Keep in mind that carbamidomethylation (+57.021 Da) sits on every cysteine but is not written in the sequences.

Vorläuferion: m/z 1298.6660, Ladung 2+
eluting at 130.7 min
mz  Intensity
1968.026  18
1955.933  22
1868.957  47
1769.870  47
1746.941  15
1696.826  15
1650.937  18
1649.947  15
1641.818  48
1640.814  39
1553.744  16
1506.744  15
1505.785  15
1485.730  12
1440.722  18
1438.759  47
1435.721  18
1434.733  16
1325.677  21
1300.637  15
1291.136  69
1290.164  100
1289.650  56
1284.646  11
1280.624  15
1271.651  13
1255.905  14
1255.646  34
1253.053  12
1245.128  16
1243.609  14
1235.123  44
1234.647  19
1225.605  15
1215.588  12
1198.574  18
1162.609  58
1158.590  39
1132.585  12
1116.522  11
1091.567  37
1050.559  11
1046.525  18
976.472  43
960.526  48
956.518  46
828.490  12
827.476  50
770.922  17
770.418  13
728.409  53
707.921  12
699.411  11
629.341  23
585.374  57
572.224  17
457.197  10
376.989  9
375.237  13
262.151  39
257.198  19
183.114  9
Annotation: 262.151 -> y2 | 375.237 -> y3 | 585.374 -> y5 | 699.411 -> y6 | 960.526 -> y8 | 1091.567 -> y9 | 1162.609 -> y10 | 1325.677 -> y11 | 1438.759 -> y12 | 1640.814 -> y14 | 1769.870 -> y15 | 1868.957 -> y16 | 1968.026 -> y17 | 257.198 -> b2 | 629.341 -> b5 | 728.409 -> b6 | 827.476 -> b7 | 956.518 -> b8 | 1158.590 -> b10 | 1271.651 -> b11 | 1434.733 -> b12 | 1505.785 -> b13 | 1225.605 -> y21-H2O++ | 1289.650 -> parent-H2O++ | 1290.164 -> parent-NH3++ | 1641.818 -> y14 isotope
Candidates: {"KKGWEVVESDLYAMNFNPIISR": "near certain, 99%"}
Theoretical neutral mass: 2595.3155 Da
Error: +0.7 ppm
Cleavages seen: 14 of 21
Protein's organism: Homo sapiens
Observed mass: 2595.317 Da
Residues whose order the peaks leave open: G3-E5, S9-D10, N15-F16, P18-I19, S21-R22

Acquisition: The analysed material came from Homo sapiens. The spectra were recorded with HCD fragmentation.